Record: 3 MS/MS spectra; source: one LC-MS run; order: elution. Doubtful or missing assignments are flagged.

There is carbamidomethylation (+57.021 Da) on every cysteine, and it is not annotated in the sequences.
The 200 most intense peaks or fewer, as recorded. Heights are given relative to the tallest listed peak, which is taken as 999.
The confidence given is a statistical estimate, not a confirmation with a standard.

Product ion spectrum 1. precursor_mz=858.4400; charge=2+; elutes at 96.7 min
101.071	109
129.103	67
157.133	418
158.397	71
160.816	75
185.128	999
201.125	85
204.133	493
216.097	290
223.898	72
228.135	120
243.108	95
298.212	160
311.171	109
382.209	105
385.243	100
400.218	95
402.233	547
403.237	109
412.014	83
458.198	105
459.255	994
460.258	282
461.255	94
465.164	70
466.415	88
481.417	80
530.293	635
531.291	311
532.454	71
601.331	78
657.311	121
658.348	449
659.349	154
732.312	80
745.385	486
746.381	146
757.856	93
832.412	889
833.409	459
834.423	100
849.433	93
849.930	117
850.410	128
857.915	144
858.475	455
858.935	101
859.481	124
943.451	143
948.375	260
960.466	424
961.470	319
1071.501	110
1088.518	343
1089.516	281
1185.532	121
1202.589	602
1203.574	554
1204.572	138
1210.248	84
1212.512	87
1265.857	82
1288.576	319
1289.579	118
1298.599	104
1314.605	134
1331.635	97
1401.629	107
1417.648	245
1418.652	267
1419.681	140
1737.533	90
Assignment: LALSQNQQSSGAAGPTGK with an M+1 precursor
Assignment confidence: strong, 90%
Lower-ranked matches: nothing close
Assignments:
Imm-Q 101.071
y1-H2O 129.103
a2 157.133
b2 185.128
int LS 201.125
y2 204.133
int SQ 216.097
int QN 243.108
b3 298.212
b4 385.243
int ALSQ 400.218
y4 402.233
y4 iso1 403.237
int SQNQ 458.198
y5 459.255
y5 iso1 460.258
y6 530.293
y7 601.331
y14-NH3 2+ 657.311
y8 658.348
y8 iso1 659.349
y9 745.385
y9 iso1 746.381
y10 832.412
y10 iso1 833.409
parent-NH3 2+ 849.433
parent-NH3 2+ iso1 849.930
y11-NH3 943.451
y11 960.466
y11 iso1 961.470
y12-NH3 1071.501
y12 1088.518
y12 iso1 1089.516
y13-NH3 1185.532
y13 1202.589
y15 1417.648
y15 iso1 1418.652

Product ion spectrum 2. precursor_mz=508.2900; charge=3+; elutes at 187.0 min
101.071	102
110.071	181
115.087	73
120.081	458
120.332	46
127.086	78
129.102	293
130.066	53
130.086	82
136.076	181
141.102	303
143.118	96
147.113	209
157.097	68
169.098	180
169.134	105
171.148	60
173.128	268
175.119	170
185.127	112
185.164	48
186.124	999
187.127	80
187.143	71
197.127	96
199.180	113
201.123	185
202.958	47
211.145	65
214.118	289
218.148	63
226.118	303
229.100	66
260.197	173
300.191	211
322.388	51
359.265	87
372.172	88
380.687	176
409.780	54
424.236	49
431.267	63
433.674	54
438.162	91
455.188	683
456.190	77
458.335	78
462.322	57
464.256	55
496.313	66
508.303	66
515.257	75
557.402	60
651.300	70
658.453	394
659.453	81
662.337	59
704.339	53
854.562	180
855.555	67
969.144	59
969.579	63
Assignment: NVPQNDPVTVVVLK with an M+1 precursor
Assignment confidence: very weak, 35%
Lower-ranked matches: NVPQN[+0.9840]DPVTVVVLK [very weak, 30%]; NVPQ[+0.9840]NDPVTVVVLK [very weak, 20%]
Assignments (top candidate):
Imm-Q 101.071
y1-H2O 129.102
y1-NH3 130.086
y1 147.113
a2 186.124
a2 iso1 187.127
b2 214.118
y2 260.197
int VTV 300.191
y3 359.265
int PQND 455.188
int PQND iso1 456.190
y4 458.335
int PVTVV 496.313
y5 557.402
y6 658.453
y6 iso1 659.453
y8 854.562

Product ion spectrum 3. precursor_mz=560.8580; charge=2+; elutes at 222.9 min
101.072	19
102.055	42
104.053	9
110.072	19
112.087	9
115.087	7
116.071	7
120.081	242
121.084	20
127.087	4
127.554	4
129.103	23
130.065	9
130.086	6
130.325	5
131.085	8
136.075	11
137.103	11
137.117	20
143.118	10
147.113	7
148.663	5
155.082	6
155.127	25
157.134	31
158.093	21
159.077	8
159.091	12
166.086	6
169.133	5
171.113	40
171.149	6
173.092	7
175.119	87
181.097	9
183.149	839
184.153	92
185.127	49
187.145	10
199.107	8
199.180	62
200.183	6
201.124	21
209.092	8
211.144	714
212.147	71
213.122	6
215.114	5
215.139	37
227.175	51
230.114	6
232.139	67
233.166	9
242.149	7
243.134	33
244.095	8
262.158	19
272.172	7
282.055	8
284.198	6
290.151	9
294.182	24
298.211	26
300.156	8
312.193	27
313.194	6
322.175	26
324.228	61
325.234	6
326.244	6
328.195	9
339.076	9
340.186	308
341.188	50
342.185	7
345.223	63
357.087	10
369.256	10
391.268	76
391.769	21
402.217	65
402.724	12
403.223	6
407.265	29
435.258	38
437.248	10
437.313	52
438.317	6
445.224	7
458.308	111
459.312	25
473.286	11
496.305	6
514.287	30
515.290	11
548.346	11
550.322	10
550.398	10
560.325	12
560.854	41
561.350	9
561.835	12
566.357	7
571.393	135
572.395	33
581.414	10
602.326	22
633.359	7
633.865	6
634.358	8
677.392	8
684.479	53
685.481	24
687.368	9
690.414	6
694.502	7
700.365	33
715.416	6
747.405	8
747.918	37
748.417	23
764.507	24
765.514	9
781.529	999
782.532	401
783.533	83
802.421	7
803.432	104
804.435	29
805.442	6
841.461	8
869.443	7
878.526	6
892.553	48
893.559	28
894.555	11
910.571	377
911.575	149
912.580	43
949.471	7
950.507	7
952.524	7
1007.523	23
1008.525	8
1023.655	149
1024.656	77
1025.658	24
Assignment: PLEPIILIGR
Assignment confidence: very strong, 99%
Lower-ranked matches: nothing close
Assignments:
Imm-E 102.055
Imm-R-NH3 112.087
int IG-CO 143.118
y1-NH3 158.093
int IG 171.113
y1 175.119
a2 183.149
a2 iso1 184.153
int II-CO 199.180
int II-CO iso1 200.183
b2 211.144
b2 iso1 212.147
y2-NH3 215.114
int LE-CO 215.139
int II 227.175
y2 232.139
int LE 243.134
int LIG 284.198
a3 312.193
a3 iso1 313.194
b3-H2O 322.175
int PII 324.228
int PII iso1 325.234
y3-NH3 328.195
b3 340.186
b3 iso1 341.188
y3 345.223
y7 2+ 391.268
y7 2+ iso1 391.769
int PIIL 437.313
int PIIL iso1 438.317
y4 458.308
y4 iso1 459.312
b5 550.322
int PIILI 550.398
parent 2+ 560.854
parent 2+ iso1 561.350
y5 571.393
y5 iso1 572.395
y6 684.479
y6 iso1 685.481
y7-NH3 764.507
y7-NH3 iso1 765.514
y7 781.529
y7 iso1 782.532
y7 iso2 783.533
y8-H2O 892.553
y8-H2O iso1 893.559
y8-H2O iso2 894.555
y8 910.571
y8 iso1 911.575
y8 iso2 912.580
y9 1023.655
y9 iso1 1024.656
y9 iso2 1025.658

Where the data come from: Sample source (organism): Homo sapiens. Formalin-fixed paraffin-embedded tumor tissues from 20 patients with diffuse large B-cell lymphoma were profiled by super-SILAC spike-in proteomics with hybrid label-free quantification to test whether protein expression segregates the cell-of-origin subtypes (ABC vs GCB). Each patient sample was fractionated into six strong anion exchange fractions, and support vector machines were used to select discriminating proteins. Recorded for this sample: material: formalin-fixed paraffin-embedded tumor tissue; clinical group: diffuse large B-cell lymphoma; mixed: patient tumor and super-SILAC cell line standard; extract: tryptic peptides, strong anion exchange fractionation. For digestion, trypsin was used. The fragments were produced by HCD.